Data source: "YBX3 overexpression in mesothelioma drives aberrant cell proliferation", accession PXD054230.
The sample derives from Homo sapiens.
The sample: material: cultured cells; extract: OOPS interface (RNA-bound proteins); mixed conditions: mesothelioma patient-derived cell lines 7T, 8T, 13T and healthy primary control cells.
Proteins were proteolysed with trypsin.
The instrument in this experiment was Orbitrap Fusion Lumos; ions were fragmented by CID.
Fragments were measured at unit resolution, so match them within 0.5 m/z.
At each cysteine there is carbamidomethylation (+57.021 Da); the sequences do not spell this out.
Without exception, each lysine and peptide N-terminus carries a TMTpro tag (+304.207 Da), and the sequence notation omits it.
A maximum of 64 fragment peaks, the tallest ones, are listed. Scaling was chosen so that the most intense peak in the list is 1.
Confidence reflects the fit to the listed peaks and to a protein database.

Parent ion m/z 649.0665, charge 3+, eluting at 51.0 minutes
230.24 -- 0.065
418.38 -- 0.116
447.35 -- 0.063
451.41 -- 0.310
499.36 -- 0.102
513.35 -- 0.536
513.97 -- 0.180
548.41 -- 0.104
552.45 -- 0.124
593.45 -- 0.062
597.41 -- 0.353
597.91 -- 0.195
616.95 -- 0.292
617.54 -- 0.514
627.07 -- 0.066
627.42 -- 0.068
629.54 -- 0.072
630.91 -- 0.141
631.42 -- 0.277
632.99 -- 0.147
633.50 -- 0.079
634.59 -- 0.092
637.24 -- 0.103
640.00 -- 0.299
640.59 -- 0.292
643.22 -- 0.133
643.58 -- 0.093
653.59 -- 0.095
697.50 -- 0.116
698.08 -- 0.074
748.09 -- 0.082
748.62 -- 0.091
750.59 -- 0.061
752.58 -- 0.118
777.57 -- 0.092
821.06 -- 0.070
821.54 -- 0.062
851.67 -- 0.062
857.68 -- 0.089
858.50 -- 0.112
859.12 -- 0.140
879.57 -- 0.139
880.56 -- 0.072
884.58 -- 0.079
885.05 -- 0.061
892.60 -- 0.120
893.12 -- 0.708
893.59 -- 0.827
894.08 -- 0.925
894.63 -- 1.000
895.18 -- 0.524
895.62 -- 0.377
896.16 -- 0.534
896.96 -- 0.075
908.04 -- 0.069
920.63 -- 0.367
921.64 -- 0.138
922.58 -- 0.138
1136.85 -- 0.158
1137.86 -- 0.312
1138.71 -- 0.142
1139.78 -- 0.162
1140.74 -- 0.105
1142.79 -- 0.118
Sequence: SSNKPAVTTK
Estimated confidence: 0.90
Other contenders: none
Molecular formula: C67[13C]21H152N16[15N]6O25
Calculated mass: 1944.1826 Da
Share of listed intensity explained: 19%
Backbone bonds with an ion: 7 of 9
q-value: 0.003
Protein match: Nucleolar and coiled-body phosphoprotein 1 (NOLC1, Q14978)
Location: 387-396
Stretches of unproven order: S2-N3, P5-A6
Fragment matches:
b4^2+	513.35
y6	920.63
b6^2+	597.41
y1	451.41
y6 isotope	921.64
precursor-18^3+	643.22
y2	552.45
y4	752.58
b8^2+	697.50
y3	653.59
y9^2+	777.57
b9^2+	748.09
b3	593.45